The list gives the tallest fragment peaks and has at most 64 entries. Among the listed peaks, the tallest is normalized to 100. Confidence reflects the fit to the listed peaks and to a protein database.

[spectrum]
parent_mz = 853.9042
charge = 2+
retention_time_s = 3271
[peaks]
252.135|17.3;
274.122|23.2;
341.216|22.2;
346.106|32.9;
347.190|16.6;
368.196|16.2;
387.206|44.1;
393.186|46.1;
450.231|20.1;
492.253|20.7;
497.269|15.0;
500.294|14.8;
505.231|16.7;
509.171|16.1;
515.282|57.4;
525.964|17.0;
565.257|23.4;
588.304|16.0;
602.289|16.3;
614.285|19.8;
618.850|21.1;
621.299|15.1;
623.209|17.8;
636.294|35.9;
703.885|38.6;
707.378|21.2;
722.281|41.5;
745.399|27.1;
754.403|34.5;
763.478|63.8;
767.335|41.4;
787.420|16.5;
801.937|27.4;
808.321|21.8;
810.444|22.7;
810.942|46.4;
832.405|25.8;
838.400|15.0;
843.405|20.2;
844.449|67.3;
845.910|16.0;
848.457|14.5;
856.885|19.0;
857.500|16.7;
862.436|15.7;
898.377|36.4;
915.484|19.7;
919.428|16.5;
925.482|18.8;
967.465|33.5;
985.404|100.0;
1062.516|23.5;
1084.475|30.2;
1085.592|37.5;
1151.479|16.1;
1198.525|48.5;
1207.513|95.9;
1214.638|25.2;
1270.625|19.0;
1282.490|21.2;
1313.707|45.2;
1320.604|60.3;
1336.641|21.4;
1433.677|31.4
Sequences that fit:
- C(+57.02)IILGC(+57.02)ANTWDLDR (0.65)
Measured neutral mass: 1705.794 Da
Peak assignments:
* 274.12 = b2
* 387.21 = b3
* 500.29 = b4
* 919.43 = y7
* 1207.51 = y10
* 1320.60 = y11
* 1433.68 = y12

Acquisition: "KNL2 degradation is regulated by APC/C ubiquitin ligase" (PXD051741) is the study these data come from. Species: Arabidopsis thaliana. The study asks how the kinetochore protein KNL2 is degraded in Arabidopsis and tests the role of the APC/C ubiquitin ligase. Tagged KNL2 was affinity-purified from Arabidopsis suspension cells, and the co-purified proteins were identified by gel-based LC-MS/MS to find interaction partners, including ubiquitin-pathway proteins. Sample details: extract: IgG bead affinity purification, in-gel tryptic digest. The proteins underwent trypsin digestion. The spectra were recorded on maXis.